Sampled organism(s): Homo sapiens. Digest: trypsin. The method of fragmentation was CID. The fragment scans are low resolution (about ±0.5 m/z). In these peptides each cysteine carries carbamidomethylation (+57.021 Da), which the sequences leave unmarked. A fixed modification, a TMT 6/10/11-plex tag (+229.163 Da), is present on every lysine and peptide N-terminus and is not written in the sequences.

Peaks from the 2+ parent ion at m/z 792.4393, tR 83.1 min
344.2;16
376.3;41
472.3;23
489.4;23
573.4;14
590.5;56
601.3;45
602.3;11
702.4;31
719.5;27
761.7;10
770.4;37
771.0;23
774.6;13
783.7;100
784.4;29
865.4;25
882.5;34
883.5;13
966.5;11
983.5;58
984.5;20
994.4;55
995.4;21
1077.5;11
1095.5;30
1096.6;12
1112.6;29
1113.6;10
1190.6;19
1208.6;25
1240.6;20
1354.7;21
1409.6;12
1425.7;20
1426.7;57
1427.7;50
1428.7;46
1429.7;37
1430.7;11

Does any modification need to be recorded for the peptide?
No, nothing to report.

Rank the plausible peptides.
NQETYETLK (confidence 0.99)

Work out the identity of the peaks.
344.2 b1 | 376.3 y1 | 472.3 b2 | 489.4 y2 | 573.4 a3 or y3-NH3 | 590.5 y3 | 601.3 b3 | 602.3 b3 M+1 | 702.4 b4 | 719.5 y4 | 783.7 prec-H2O^2 | 784.4 prec-NH3^2 | 865.4 b5 | 882.5 y5 | 883.5 y5 M+1 | 966.5 y6-NH3 or a6 | 983.5 y6 | 984.5 y6 M+1 | 994.4 b6 | 995.4 b6 M+1 | 1077.5 b7-H2O | 1095.5 b7 | 1096.6 b7 M+1 | 1112.6 y7 | 1113.6 y7 M+1 | 1190.6 b8-H2O | 1208.6 b8 | 1240.6 y8

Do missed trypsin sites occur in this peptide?
None.

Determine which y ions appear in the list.
y1, y2, y3, y4, y5, y6, y7 and y8.

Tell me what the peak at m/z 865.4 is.
The signal at m/z 865.4 corresponds to b5, namely the first 5 residues (NQETY), charge 1+.

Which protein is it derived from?
High affinity immunoglobulin epsilon receptor subunit gamma (FCER1G, P30273), residues 72 to 80.